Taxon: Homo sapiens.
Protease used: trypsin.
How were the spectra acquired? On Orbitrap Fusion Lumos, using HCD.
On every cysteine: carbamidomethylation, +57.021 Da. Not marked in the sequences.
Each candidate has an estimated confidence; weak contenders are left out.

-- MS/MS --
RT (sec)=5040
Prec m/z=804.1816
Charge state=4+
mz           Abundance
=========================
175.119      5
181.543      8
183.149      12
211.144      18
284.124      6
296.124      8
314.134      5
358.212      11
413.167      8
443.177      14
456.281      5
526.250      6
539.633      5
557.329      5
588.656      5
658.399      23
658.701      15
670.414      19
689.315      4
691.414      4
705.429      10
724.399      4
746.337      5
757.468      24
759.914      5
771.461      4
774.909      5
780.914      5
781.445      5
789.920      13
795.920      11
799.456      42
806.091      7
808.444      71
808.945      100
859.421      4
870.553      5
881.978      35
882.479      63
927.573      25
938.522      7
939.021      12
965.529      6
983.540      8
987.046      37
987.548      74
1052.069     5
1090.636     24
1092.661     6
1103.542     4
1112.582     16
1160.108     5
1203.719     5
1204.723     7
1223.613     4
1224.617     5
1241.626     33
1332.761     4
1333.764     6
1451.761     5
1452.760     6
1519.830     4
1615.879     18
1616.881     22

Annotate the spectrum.
mz,ion
175.119,y1
183.149,PL-CO internal
211.144,PL internal
284.124,PAD internal
296.124,EPS-H2O internal
314.134,EPS internal
358.212,PLF internal
413.167,PADE internal
443.177,EPSE internal
456.281,b4
526.250,PADEL internal
557.329,b5
658.399,y6
670.414,b6
689.315,PADELY internal
724.399,y13(2+)
757.468,y7
759.914,y14(2+)
771.461,a7
781.445,b7-H2O
799.456,b7
808.444,y15(2+)
808.945,y15(2+) isotope
870.553,y8
881.978,y16(2+)
882.479,y16(2+) isotope
927.573,y9
938.522,y17(2+)
939.021,y17(2+) isotope
965.529,b9-H2O
983.540,b9
987.046,y18(2+)
987.548,y18(2+) isotope
1090.636,y10
1112.582,b10
1203.719,y11
1204.723,y11 isotope
1223.613,b11-H2O
1224.617,b11-H2O isotope
1241.626,b11
1332.761,y12
1333.764,y12 isotope
1451.761,b13
1452.760,b13 isotope
1615.879,y15
1616.881,y15 isotope

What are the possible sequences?
KLDVTIEPSEEPLFPADELYGIVGANLKR
P(correct): 99%

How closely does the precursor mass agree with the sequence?
With a calculated m/z of 804.1815, the error comes to +0.1 ppm.

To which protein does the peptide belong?
Methylcrotonoyl-CoA carboxylase beta chain, mitochondrial (MCCC2, Q9HCC0), residues 299 to 327.

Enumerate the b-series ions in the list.
b4, b5, b6, b7, b9, b10, b11 and b13.

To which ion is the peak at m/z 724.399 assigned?
Ion y13(2+) is the peak at m/z 724.399: the last 13 residues (DELYGIVGANLKR), charge 2+.